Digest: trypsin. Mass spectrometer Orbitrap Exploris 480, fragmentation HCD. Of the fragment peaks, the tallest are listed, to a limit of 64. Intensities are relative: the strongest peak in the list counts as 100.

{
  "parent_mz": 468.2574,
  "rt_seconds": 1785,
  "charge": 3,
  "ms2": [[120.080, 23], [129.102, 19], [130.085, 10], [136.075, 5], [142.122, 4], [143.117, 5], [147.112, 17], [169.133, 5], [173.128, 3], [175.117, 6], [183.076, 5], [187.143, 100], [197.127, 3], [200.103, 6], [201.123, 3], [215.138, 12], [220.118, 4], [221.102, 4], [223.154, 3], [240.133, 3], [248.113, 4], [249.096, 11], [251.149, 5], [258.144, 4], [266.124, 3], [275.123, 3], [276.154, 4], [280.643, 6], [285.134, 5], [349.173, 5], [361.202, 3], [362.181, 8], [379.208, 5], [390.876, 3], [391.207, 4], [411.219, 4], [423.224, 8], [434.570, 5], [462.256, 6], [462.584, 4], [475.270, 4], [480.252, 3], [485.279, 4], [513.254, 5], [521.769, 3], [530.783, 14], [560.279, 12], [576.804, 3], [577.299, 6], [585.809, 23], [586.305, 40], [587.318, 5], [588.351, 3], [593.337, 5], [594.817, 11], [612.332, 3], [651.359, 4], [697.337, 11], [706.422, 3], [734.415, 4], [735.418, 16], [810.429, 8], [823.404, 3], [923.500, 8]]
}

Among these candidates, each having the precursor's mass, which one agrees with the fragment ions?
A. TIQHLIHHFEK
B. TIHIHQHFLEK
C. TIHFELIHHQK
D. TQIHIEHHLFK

A

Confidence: very high, 99%
Ions assigned:
y1 +K: 147.11
y2 +E: 276.15
y3 +F: 423.22
y4 +H: 560.28
y4++: 280.64
y5 +H: 697.34
y5++: 349.17
y6 +I: 810.43
y7 +L: 923.50
y7++: 462.26
y8++ +H: 530.78
y9++ +Q: 594.82
y10++ +I: 651.36
y10+++: 434.57
b2 +TI: 215.14
b4 +QH: 480.25
b5 +L: 593.34
b6 +I: 706.42
y1-H2O: 129.10
y1-NH3: 130.09
y2-H2O: 258.14
y9-H2O++: 585.81
y9-NH3++: 586.31
b2-H2O: 197.13
a2: 187.14
precursor-NH3+++: 462.58
int(HL-CO): 223.15
int(HL): 251.15
int(QH): 266.12
int(HH): 275.12
int(HF): 285.13
int(IQH): 379.21
imm F: 120.08